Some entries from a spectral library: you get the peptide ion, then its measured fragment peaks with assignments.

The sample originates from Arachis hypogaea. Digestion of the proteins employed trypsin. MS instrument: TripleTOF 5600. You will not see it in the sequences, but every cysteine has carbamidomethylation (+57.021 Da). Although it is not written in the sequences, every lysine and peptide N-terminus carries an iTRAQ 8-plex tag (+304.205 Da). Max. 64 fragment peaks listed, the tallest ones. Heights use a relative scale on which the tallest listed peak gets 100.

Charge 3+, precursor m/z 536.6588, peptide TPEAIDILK
129.10/9
136.08/9
141.10/18
143.10/13
145.10/10
145.11/8
147.11/7
149.12/7
157.14/7
159.09/5
163.11/10
199.11/10 (internal PE-CO)
201.12/20 (internal ID-CO)
201.18/53
203.18/14
205.19/12
215.12/10
219.19/32
221.19/13
223.20/10
227.10/22 (internal PE)
229.12/9 (internal ID)
233.13/8
298.14/19 (internal PEA)
305.21/11
305.21/5 (cleaved tag)
305.22/10
360.26/5
362.23/21
362.26/6
362.27/6
378.27/5 (a1)
388.25/44 (y4-NH3^2+)
388.26/11
404.28/9
405.26/5
406.26/77 (b1)
407.25/6
450.30/6
451.31/100 (y1)
451.33/29
452.31/8 (y1 M+1)
515.36/5
526.25/13 (internal PEAID)
564.40/62 (y2)
604.36/5 (a3)
632.35/34 (b3)
632.37/13
675.38/5
675.40/6 (a4)
677.47/5
677.49/6 (y3)
703.37/19
703.39/40 (b4)
792.50/8
792.52/9 (y4)
816.46/5 (b5)
820.42/5
931.45/7
931.48/27
931.52/22 (b6)
931.54/7
932.47/6
1044.60/5 (b7)
Certainty: 0.99

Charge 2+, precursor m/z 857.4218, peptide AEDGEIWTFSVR
143.10/3
143.11/1
145.10/3
147.11/2
175.12/3 (y1)
201.17/2
201.18/5
203.18/2
205.19/2
219.19/3
221.20/2
223.21/1
257.17/1 (y2-NH3)
305.21/2 (cleaved tag)
374.23/2
376.23/2
376.25/4 (b1)
392.24/2
451.32/5
505.28/1
505.32/1
564.39/2
592.37/1
609.35/1
620.30/3
620.32/5 (b3)
736.42/1
778.38/2 (y6-NH3)
795.42/2 (y6)
806.38/2 (b5)
806.41/1
833.55/1
849.53/1
883.49/1
908.49/2 (y7)
919.48/3 (b6)
940.52/2
1039.54/1
1039.58/2
1094.53/4
1094.57/7 (y9)
1094.60/4
1152.65/2
1188.64/1
1209.56/2
1209.60/2 (y10)
1211.71/1
1265.76/1
1282.79/1
1324.83/1
1338.58/2
1338.63/3 (y11)
1338.68/2
1409.60/1
1409.64/9
1409.68/8
1409.74/2
1410.67/5
1411.81/6
1411.84/4
1411.90/1
1495.72/2
1695.88/2
1713.87/100 (prec)
Certainty: 0.99

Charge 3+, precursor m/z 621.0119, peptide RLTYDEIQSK
110.07/11
136.08/15 (imm(Y))
141.10/8
143.10/19
145.10/16
145.11/9
159.10/9
161.11/11
163.11/16
201.18/71
203.19/14
215.12/9
219.20/37
302.15/11
304.23/8
305.21/12 (cleaved tag)
320.16/9
323.22/9
337.20/8
444.28/19
451.32/40 (y1)
461.31/18 (b1)
538.34/33 (y2)
538.36/34
541.81/12 (b6^2+)
557.36/11 (b2-NH3)
615.37/7 (prec-NH3^3+)
647.45/9 (a3)
648.40/11 (y3-H2O)
649.37/18 (y3-NH3)
658.44/9 (b3-NH3)
666.38/9
666.41/10 (y3)
667.40/10
778.93/11
810.50/13 (a4)
838.50/12 (b4)
849.96/7
855.54/13
858.97/16
881.56/8
909.52/13
936.50/21 (b5-NH3)
951.52/7
953.52/35
953.53/100 (b5)
953.56/22
954.50/10
954.55/25 (b5 M+1)
1054.57/28 (a6)
1054.63/9
1082.56/39
1082.57/66
1082.58/32 (b6)
1082.61/18
1082.64/15
1084.58/12
1167.64/11
1195.66/23 (b7)
1195.70/12
1295.71/9 (a8)
1323.71/24 (b8)
1717.98/10
1861.06/57 (prec)
Certainty: 0.99

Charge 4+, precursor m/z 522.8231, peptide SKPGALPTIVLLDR
110.07/11
142.03/18
143.10/15
145.10/14
147.11/11
155.08/18
169.10/8
171.12/16
175.12/67 (y1)
181.10/13
185.16/11
199.11/29
199.18/8
201.18/34
203.18/10
213.16/15
219.19/20
226.12/23 (internal PGA)
227.10/33
257.09/18
259.09/100
273.12/20 (y2-NH3)
290.14/11 (y2)
298.14/8
305.21/14 (cleaved tag)
374.23/18
392.23/11
392.25/13 (b1)
403.23/27 (y3)
409.27/8
412.78/30 (b2^2+)
419.25/16
451.31/9
489.81/19 (b4^2+)
499.29/9 (y4-NH3)
511.32/22 (y9-H2O^2+)
516.29/8
516.31/41 (y4)
520.33/11 (y9^2+)
525.32/49 (b5^2+)
581.87/21 (b6^2+)
615.37/29
615.39/23 (y5)
615.41/12
712.37/18
728.46/14 (y6)
728.49/10
745.45/10
811.41/11
811.45/15
811.49/9 (y7-H2O)
829.51/28 (y7)
839.52/8
858.54/8
908.56/10 (y8-H2O)
910.50/13
926.53/9
926.58/18 (y8)
977.62/11
1040.57/8
1134.73/14
1136.63/9
1315.80/8
1359.84/9
Certainty: 0.99

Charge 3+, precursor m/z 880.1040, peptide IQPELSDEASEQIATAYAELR
130.06/20
136.08/34
138.04/21
143.11/25
145.10/21
163.11/21
175.12/35 (y1)
201.13/19
201.18/52
219.20/34
255.08/21
255.09/29
256.11/21
257.10/30
259.09/52
288.21/29 (y2)
305.21/30 (cleaved tag)
329.19/14
331.15/14
369.21/13
376.15/13
376.25/13
404.28/22
418.29/32 (b1)
418.31/23
429.20/13
451.33/46
459.23/20
488.31/14
534.35/18
542.25/13 (internal PELSD)
545.35/13
546.35/100 (b2)
548.37/13
564.40/14
565.36/21
580.36/13
582.35/13
596.33/23
604.35/18
637.40/14
645.41/16
663.29/13
671.29/15 (internal PELSDE)
706.44/16
722.38/25 (y6)
725.31/16
735.46/39
772.45/20 (b4)
781.33/13
823.44/34 (y7)
824.43/20
864.51/24
876.47/14 (y8-H2O)
885.53/19 (b5)
894.42/14
894.46/43 (y8)
894.49/21
1007.59/18 (y9)
1008.54/19
1082.37/14
1215.60/13
1287.67/25 (b9)
1351.69/16 (y12)
Certainty: 0.99